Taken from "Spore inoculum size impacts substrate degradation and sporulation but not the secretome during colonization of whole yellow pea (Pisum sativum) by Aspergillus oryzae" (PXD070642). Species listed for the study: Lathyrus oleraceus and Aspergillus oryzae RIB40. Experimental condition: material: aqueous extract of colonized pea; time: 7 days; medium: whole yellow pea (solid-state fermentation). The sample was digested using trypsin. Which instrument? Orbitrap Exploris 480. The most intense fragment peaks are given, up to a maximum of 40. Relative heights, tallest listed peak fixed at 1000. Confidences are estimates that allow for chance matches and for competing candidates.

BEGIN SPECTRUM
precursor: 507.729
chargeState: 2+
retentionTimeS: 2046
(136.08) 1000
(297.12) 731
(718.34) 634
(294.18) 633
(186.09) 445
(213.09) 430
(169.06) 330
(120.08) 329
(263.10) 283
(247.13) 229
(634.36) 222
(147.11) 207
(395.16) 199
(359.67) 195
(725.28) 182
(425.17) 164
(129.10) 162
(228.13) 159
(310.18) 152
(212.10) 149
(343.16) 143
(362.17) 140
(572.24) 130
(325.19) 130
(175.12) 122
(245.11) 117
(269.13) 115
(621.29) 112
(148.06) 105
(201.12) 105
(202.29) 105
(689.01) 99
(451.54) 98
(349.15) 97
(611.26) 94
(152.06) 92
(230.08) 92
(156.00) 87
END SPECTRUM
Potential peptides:
#1 (pyro)-QGQPDPDFK (confidence 98%)
Modified residues: cyclisation to pyroglutamate on the N-terminus
Formula: C45H63N11O16
Monoisotopic mass: 1013.4454 Da
Intensity explained: 41%
Backbone bonds with an ion: 5 of 8
Protein match: alkaline phosphatase (AO090012000725, Q2UC62)
Location: 64-72
Organism: Aspergillus oryzae
Precursor neutral mass: 1013.443 Da
Order not shown by the fragments: Q1-G2, D5-D7
Fragment ions:
120.08: imm. F
129.10: y(1)-H2O
147.11: y(1)
169.06: b(2)
269.13: a(3)
294.18: y(2)
297.12: b(3)
359.67: y(6)++
425.17: int(PDPD)
621.29: y(5)
718.34: y(6)